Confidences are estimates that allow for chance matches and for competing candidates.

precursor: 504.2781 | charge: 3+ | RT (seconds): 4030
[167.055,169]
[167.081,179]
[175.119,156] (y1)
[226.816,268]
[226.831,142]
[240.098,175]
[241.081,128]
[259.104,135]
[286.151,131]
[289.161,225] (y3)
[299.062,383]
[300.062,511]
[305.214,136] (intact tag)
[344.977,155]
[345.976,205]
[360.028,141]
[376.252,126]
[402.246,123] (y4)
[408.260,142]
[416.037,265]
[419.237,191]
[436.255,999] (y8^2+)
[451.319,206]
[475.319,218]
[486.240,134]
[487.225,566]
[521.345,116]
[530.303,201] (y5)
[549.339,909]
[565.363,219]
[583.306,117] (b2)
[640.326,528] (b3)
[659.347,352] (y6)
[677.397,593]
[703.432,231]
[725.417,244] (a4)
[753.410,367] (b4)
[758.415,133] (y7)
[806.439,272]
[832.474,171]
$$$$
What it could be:
* (+304.21)-YDGLVEQLGGR	0.99
Mods: a TMTpro tag on the N-terminus
Molecular formula: C60[13C]7H108N16[15N]2O21
Theoretical neutral mass: 1509.8112 Da
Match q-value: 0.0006
Neutral mass: 1509.812 Da
Stretches of unproven order: Y1-D2

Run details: The protein sample was treated with trypsin for digestion. The experiment used Orbitrap Fusion Lumos as its mass spectrometer.